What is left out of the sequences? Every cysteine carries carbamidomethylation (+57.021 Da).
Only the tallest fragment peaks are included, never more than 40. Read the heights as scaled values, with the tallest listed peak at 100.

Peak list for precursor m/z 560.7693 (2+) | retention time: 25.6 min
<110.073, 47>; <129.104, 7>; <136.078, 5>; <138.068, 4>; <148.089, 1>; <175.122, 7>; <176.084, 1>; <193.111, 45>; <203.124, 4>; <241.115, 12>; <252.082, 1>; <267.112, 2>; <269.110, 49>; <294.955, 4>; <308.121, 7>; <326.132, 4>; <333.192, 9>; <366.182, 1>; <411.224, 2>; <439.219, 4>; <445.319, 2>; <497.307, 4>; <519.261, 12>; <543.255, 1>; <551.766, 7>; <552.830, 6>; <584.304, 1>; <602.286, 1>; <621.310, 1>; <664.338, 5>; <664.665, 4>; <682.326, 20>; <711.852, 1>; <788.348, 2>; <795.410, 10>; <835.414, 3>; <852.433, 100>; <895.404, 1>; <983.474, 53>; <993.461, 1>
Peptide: HMGLYGETGR
Confidence in the match: secure
Molecular formula: C47H73N15O15S
Precursor error: +9.7 ppm
Matched intensity: 78%
Backbone bonds with an ion: 7 of 9
Species: Homo sapiens
Precursor neutral mass: 1119.524 Da
Residues the ladder does not order: G6-E7, T8-G9
Marked peaks: 110.073: immonium H; 136.078: immonium Y; 175.122: y1; 241.115: a2; 269.110: b2; 308.121: b3-H2O; 326.132: b3; 333.192: y3; 411.224: a4; 439.219: b4; 519.261: y5; 551.766: parent-H2O++; 602.286: b5; 682.326: y6; 788.348: b7; 795.410: y7; 835.414: y8-NH3; 852.433: y8; 983.474: y9

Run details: Organism: Homo sapiens. Spectra were acquired by HCD fragmentation.